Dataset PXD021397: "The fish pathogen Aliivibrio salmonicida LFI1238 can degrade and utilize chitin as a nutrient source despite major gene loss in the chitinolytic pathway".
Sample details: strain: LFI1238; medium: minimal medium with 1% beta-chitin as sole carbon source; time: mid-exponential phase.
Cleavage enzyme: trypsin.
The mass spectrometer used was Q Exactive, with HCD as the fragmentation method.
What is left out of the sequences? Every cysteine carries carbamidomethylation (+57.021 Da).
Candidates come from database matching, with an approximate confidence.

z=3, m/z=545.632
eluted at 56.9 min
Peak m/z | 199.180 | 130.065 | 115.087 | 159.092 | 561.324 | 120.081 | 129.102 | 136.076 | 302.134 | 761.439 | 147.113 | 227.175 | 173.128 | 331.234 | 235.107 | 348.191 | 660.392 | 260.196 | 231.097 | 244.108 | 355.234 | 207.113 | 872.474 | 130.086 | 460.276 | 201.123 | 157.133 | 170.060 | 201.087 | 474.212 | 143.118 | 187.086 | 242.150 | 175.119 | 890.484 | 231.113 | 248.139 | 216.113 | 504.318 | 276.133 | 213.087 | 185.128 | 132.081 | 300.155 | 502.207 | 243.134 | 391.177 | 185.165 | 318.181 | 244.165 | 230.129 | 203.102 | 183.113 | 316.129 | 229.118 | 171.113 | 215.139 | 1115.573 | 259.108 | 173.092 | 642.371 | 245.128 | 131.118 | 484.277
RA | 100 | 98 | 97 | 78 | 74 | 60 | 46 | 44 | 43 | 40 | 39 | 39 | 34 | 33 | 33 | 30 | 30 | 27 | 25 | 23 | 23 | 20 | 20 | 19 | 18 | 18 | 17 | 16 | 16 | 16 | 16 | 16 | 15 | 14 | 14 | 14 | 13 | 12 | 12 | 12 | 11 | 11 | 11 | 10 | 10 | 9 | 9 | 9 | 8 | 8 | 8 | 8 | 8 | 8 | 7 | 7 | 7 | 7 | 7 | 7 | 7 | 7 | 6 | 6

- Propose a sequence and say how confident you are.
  {"LLQFGWETVTEALK": "secure, 99%"}

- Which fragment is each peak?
  120.08	Imm-F
129.10	y1-H2O
130.09	y1-NH3
147.11	y1
157.13	int(AL-CO)
159.09	Imm-W
173.09	int(EA-CO)
173.13	int(TV-CO)
183.11	int(TV-H2O)
185.13	int(AL)
199.18	a2
201.09	int(EA)
201.12	int(TV)
203.10	int(ET-CO)
213.09	int(ET-H2O)
216.11	int(GW-CO)
227.18	b2
231.10	int(ET)
242.15	int(LQ)
244.11	int(GW)
248.14	int(QF-CO)
260.20	y2
276.13	int(QF)
302.13	int(TEA)
316.13	int(WE)
331.23	y3
355.23	b3
391.18	int(FGW)
460.28	y4
561.32	y5
660.39	y6
761.44	y7
872.47	y8-H2O
890.48	y8
1115.57	y10-H2O